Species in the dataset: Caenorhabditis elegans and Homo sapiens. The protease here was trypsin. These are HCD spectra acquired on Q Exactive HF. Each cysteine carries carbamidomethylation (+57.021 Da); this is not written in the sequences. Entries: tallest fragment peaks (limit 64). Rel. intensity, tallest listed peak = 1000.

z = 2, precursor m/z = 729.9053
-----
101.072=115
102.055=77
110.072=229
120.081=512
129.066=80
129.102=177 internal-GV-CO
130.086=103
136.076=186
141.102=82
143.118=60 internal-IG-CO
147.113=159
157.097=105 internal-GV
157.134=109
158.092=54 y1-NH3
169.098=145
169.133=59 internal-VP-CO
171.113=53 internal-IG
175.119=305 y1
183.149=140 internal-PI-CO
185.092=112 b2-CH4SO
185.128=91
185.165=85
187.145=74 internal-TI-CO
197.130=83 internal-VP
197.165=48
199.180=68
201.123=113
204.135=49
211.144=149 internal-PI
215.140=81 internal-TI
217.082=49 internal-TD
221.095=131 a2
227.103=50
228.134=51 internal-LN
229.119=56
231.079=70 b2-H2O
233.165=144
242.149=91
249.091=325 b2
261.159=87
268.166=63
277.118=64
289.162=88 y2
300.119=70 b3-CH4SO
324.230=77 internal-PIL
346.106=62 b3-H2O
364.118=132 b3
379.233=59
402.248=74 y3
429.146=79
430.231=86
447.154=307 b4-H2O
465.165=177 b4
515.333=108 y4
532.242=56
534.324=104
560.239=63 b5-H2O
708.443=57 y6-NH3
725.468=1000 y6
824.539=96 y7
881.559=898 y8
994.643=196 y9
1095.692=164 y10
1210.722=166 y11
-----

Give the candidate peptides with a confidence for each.
M[Oxidation]TDTIGVPILLNR [confident]

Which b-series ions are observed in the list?
b2, b3 and b4.

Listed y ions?
y1, y2, y3, y4, y6, y7, y8, y9, y10 and y11.

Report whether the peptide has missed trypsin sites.
None were missed.